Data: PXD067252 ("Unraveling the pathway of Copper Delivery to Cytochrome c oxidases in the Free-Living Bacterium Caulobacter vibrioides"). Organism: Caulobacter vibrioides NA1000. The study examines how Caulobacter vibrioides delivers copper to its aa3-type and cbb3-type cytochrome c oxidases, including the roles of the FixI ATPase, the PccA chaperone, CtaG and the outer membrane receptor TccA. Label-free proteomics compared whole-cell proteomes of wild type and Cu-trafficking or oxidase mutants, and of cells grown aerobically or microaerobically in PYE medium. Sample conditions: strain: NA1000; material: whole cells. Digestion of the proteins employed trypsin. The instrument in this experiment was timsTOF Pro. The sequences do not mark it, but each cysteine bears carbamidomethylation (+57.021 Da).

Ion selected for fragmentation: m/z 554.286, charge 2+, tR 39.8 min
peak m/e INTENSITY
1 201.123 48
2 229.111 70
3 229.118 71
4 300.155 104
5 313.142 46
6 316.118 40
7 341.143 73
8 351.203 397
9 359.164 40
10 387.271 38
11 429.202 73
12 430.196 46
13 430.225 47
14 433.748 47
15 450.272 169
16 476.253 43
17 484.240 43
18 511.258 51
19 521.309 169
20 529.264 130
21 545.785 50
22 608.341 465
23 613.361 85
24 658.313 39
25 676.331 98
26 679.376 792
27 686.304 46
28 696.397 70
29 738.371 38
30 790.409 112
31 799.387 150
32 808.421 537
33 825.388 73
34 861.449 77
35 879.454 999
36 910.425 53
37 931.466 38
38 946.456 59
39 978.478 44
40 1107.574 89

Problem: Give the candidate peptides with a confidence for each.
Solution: DIAEASAVFGK 0.99

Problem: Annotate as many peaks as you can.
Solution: 351.203: y3; 450.272: y4; 521.309: y5; 608.341: y6; 679.376: y7; 808.421: y8; 879.454: y9; 229.118: b2; 300.155: b3; 429.202: b4; 658.313: b7; 790.409: y8-H2O; 861.449: y9-H2O; 201.123: a2; 545.785: parent-NH3++; 1107.574: parent